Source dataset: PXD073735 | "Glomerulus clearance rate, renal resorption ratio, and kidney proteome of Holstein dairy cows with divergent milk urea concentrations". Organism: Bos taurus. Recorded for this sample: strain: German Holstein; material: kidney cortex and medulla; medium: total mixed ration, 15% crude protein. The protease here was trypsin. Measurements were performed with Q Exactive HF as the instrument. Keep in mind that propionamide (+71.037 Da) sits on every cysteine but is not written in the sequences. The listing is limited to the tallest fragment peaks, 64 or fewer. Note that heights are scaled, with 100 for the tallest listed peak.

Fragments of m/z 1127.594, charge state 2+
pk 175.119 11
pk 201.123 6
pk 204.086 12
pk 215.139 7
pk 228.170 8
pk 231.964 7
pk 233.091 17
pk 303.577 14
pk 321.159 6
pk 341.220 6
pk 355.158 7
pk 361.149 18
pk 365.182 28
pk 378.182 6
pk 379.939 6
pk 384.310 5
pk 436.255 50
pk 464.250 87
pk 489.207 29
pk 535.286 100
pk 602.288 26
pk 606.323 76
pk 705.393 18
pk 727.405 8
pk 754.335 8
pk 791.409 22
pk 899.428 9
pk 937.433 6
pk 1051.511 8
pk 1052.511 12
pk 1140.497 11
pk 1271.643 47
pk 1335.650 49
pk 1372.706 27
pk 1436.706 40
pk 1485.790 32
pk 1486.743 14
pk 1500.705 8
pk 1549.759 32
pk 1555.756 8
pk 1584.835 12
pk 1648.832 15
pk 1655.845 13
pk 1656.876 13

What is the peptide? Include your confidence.
1) [Gln->pyro-Glu]-QPVGVAAVITPWNFPSAM[Oxidation]ITR: 99%

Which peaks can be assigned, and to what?
y1 175.12, int. IT 215.14, int. VAAV 341.22, b4 365.18, a5 436.26, b5 464.25, b6 535.29, b7 606.32, b8 705.39, y7-CH4SO 727.41, y7 791.41, y9 1052.51, y11 1335.65, y12-CH4SO 1372.71, y12 1436.71, y13-CH4SO 1485.79

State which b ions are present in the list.
b4, b5, b6, b7 and b8.